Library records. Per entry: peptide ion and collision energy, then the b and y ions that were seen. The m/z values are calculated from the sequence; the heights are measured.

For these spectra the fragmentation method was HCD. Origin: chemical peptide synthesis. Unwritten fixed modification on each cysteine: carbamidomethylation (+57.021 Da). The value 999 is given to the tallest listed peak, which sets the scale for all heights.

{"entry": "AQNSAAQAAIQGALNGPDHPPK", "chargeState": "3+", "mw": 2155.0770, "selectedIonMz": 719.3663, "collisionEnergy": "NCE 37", "mz": [147.113, 171.113, 200.103, 244.166, 297.156, 314.146, 341.218, 472.215, 478.277, 543.252, 690.357, 747.378, 861.421, 974.505, 1045.542, 1102.564, 1230.623, 1343.707, 1414.744, 1485.781], "intensity": [200, 50, 869, 250, 60, 120, 999, 40, 400, 130, 130, 330, 220, 170, 150, 539, 230, 130, 80, 70], "ion": ["y(1)", "y(3)++", "b(2)", "y(2)", "y(5)++", "b(3)", "y(3)", "b(5)", "y(4)", "b(6)", "y(6)", "y(7)", "y(8)", "y(9)", "y(10)", "y(11)", "y(12)", "y(13)", "y(14)", "y(15)"]}

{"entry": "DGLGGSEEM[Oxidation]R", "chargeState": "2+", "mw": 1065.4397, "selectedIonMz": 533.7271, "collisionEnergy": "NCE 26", "mz": [173.056, 175.119, 286.140, 322.154, 343.161, 391.161, 400.183, 447.703, 451.197, 476.214, 487.215, 580.240, 667.272, 724.293, 781.315, 894.399], "intensity": [50, 20, 180, 30, 80, 40, 20, 160, 50, 20, 10, 70, 100, 270, 999, 20], "ion": ["b(2)", "y(1)", "b(3)", "y(2)", "b(4)", "y(7)++", "b(5)", "y(8)++", "y(3)", "y(9)++", "b(6)", "y(4)", "y(5)", "y(6)", "y(7)", "y(8)"]}

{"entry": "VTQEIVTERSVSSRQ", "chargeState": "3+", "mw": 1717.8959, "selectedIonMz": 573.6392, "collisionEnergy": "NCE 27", "mz": [147.076, 201.123, 329.182, 410.225, 458.225, 474.746, 477.242, 525.270, 571.309, 572.304, 574.805, 631.347, 663.342, 695.868, 759.897, 810.421], "intensity": [30, 290, 30, 30, 90, 50, 60, 350, 40, 10, 589, 500, 30, 829, 999, 420], "ion": ["y(1)", "b(2)", "b(3)", "y(7)++", "b(4)", "y(8)++", "y(4)", "y(9)++", "b(5)", "b(10)++", "y(10)++", "y(11)++", "y(6)", "y(12)++", "y(13)++", "y(14)++"]}

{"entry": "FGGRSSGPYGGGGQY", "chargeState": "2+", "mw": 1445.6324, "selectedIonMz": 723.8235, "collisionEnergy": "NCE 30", "mz": [182.081, 205.097, 262.119, 310.140, 367.161, 373.683, 418.220, 424.183, 455.214, 481.204, 483.725, 505.252, 512.236, 538.226, 540.747, 569.257, 592.284, 621.779, 633.286, 649.305, 701.289, 746.358, 798.342, 855.363, 909.421, 942.395, 966.443, 1023.464, 1080.486, 1137.507, 1242.550, 1265.566, 1299.571], "intensity": [210, 80, 20, 230, 90, 30, 180, 60, 40, 90, 80, 130, 170, 290, 250, 280, 290, 10, 300, 470, 60, 100, 120, 90, 999, 20, 480, 380, 380, 470, 30, 140, 40], "ion": ["y(1)", "b(2)", "b(3)", "y(2)", "y(3)", "b(8)++", "b(4)", "y(4)", "b(9)++", "y(5)", "b(10)++", "b(5)", "b(11)++", "y(6)", "b(12)++", "b(13)++", "b(6)", "y(13)++", "b(14)++", "b(7)", "y(7)", "b(8)", "y(8)", "y(9)", "b(9)", "y(10)", "b(10)", "b(11)", "b(12)", "b(13)", "y(13)", "b(14)", "y(14)"]}

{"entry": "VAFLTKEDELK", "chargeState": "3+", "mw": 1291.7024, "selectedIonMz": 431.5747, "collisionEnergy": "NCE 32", "mz": [147.113, 171.113, 260.197, 318.181, 381.206, 389.239, 431.729, 488.271, 504.266, 561.806, 597.324, 633.309, 761.404, 862.452, 975.536], "intensity": [609, 509, 370, 40, 160, 170, 340, 390, 180, 400, 350, 490, 440, 999, 370], "ion": ["y(1)", "b(2)", "y(2)", "b(3)", "y(6)++", "y(3)", "y(7)++", "y(8)++", "y(4)", "y(9)++", "y(10)++", "y(5)", "y(6)", "y(7)", "y(8)"]}

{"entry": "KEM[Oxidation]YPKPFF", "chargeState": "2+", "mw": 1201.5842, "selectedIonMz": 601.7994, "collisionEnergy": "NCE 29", "mz": [166.086, 258.145, 313.155, 397.199, 405.180, 410.207, 445.726, 519.260, 537.752, 538.302, 568.244, 635.355, 665.296, 793.391, 798.419, 890.444, 945.454, 1037.512, 1074.496], "intensity": [110, 90, 220, 20, 130, 999, 290, 679, 10, 70, 390, 320, 70, 669, 150, 20, 180, 20, 190], "ion": ["y(1)", "b(2)", "y(2)", "b(6)++", "b(3)", "y(3)", "b(7)++", "b(8)++", "y(8)++", "y(4)", "b(4)", "y(5)", "b(5)", "b(6)", "y(6)", "b(7)", "y(7)", "b(8)", "y(8)"]}

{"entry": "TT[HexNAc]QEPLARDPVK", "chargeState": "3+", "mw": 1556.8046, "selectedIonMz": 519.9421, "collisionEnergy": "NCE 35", "mz": [147.113, 246.181, 343.234, 448.272, 458.261, 512.793, 576.822, 614.362, 685.399, 798.483, 895.536, 1024.579, 1152.637], "intensity": [260, 60, 539, 110, 30, 20, 100, 40, 80, 50, 999, 210, 90], "ion": ["y(1)", "y(2)", "y(3)", "y(8)++", "y(4)", "y(9)++", "y(10)++", "y(5)", "y(6)", "y(7)", "y(8)", "y(9)", "y(10)"]}

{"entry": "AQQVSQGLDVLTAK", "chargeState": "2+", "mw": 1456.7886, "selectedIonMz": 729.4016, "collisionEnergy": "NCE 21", "mz": [147.113, 200.103, 218.150, 319.198, 328.162, 427.230, 432.282, 514.262, 531.350, 629.854, 642.321, 646.377, 693.883, 699.342, 759.461, 812.426, 816.483, 944.541, 1026.521, 1031.573, 1130.642, 1139.605, 1240.653, 1258.700], "intensity": [54, 459, 108, 270, 648, 594, 189, 135, 54, 675, 162, 162, 54, 54, 54, 81, 513, 216, 81, 999, 432, 108, 54, 351], "ion": ["y(1)", "b(2)", "y(2)", "y(3)", "b(3)", "b(4)", "y(4)", "b(5)", "y(5)", "y(12)++", "b(6)", "y(6)", "y(13)++", "b(7)", "y(7)", "b(8)", "y(8)", "y(9)", "b(10)", "y(10)", "y(11)", "b(11)", "b(12)", "y(12)"]}

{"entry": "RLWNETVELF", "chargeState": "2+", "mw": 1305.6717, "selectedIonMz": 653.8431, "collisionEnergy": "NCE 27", "mz": [166.086, 279.170, 400.706, 408.213, 450.240, 456.272, 514.762, 570.315, 571.304, 699.357, 800.405, 899.473, 1028.516, 1141.600], "intensity": [270, 230, 70, 30, 50, 20, 110, 20, 30, 80, 180, 320, 999, 200], "ion": ["y(1)", "y(2)", "b(6)++", "y(3)", "b(7)++", "b(3)", "b(8)++", "b(4)", "b(9)++", "b(5)", "b(6)", "b(7)", "b(8)", "b(9)"]}

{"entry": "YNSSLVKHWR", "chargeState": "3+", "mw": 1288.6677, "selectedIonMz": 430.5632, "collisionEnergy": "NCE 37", "mz": [175.119, 249.632, 278.114, 313.680, 361.198, 363.214, 365.146, 419.756, 463.272, 498.257, 506.788, 563.809, 626.352, 725.421, 838.505, 925.537, 1012.569], "intensity": [509, 160, 90, 90, 559, 110, 10, 80, 80, 999, 90, 30, 909, 529, 170, 120, 20], "ion": ["y(1)", "y(3)++", "b(2)", "y(4)++", "y(2)", "y(5)++", "b(3)", "y(6)++", "y(7)++", "y(3)", "y(8)++", "y(9)++", "y(4)", "y(5)", "y(6)", "y(7)", "y(8)"]}

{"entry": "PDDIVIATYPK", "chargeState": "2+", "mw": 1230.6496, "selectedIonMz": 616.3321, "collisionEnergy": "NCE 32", "mz": [147.113, 213.087, 244.166, 328.114, 407.229, 441.198, 508.277, 540.266, 579.314, 653.350, 692.398, 791.466, 825.435, 904.550, 1019.577, 1134.604], "intensity": [519, 390, 789, 999, 150, 380, 80, 230, 340, 90, 380, 599, 90, 100, 290, 380], "ion": ["y(1)", "b(2)", "y(2)", "b(3)", "y(3)", "b(4)", "y(4)", "b(5)", "y(5)", "b(6)", "y(6)", "y(7)", "b(8)", "y(8)", "y(9)", "y(10)"]}

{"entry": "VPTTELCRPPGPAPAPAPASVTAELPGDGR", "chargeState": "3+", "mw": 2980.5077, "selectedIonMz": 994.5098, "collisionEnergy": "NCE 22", "mz": [501.242, 635.325, 688.853, 719.370, 772.898, 803.415, 856.943, 957.482, 1013.024, 1171.089], "intensity": [500, 500, 500, 999, 999, 999, 999, 500, 999, 500], "ion": ["y(5)", "y(13)++", "b(13)++", "y(15)++", "b(15)++", "y(17)++", "b(17)++", "b(8)", "y(22)++", "y(24)++"]}

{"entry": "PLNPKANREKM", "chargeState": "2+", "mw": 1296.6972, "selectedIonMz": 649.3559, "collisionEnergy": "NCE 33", "mz": [211.144, 278.153, 325.187, 438.740, 487.266, 510.783, 544.287, 574.830, 600.830, 677.340, 748.377, 876.472, 973.525, 1087.568], "intensity": [370, 40, 589, 70, 340, 40, 549, 240, 150, 60, 180, 80, 999, 240], "ion": ["b(2)", "y(2)", "b(3)", "y(7)++", "y(8)++", "b(9)++", "y(9)++", "b(10)++", "y(10)++", "y(5)", "y(6)", "y(7)", "y(8)", "y(9)"]}

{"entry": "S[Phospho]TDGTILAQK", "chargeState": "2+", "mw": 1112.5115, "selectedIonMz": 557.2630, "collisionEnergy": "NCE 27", "mz": [147.113, 269.053, 275.171, 346.208, 459.293, 572.377, 673.424, 730.446, 845.473, 967.413], "intensity": [350, 50, 140, 390, 440, 470, 180, 999, 500, 40], "ion": ["y(1)", "b(2)", "y(2)", "y(3)", "y(4)", "y(5)", "y(6)", "y(7)", "y(8)", "b(9)"]}